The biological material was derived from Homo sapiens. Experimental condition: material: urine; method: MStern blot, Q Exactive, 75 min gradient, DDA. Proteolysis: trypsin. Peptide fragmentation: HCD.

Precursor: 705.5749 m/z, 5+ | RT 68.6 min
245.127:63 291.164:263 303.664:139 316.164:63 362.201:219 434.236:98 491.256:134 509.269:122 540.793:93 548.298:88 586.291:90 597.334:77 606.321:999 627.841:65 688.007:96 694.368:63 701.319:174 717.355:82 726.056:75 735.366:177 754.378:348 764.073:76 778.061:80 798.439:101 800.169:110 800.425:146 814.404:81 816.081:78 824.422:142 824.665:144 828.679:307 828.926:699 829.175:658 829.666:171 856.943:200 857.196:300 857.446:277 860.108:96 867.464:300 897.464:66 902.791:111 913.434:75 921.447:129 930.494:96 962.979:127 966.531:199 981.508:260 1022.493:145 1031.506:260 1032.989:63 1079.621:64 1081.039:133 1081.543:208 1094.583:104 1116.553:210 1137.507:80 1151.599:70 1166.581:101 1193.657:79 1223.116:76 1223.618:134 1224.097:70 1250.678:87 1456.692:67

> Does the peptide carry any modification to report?
No.

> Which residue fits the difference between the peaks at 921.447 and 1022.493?
Gap of 101.046 observed, consistent with residue mass 101.048 for threonine (T).

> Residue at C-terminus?
Lysine, i.e. K.

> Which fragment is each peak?
m/z 606.321: y6
m/z 291.164: y3
m/z 1031.506: y18++
m/z 362.201: y4
m/z 1116.553: y20++
m/z 1081.543: y19++ isotope
m/z 966.531: b10
m/z 735.366: y7
m/z 1022.493: y9
m/z 303.664: y6++
m/z 491.256: y5-H2O
m/z 1223.618: y22++ isotope
m/z 1081.039: y19++
m/z 921.447: y8
m/z 962.979: y17++
m/z 509.269: y5
m/z 798.439: b8
m/z 930.494: b26+++
m/z 688.007: y18+++
m/z 717.355: y7-H2O
m/z 1137.507: y10
m/z 1193.657: b12
m/z 597.334: b12++
m/z 1223.116: y22++
m/z 913.434: y16++
m/z 1079.621: b11
m/z 316.164: int. PFA

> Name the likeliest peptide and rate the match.
VLDAVRGSPAINVAVHVFRKAADDTWEPFASGK
Confidence: 0.99

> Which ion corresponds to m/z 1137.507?
At m/z 1137.507 the ion is y10, which denotes the last 10 residues (DTWEPFASGK), charge 1+.

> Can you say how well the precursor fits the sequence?
The deviation from the calculated m/z of 705.5747 is +0.3 ppm.

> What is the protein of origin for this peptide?
Transthyretin (TTR, P02766), residues 36 to 68.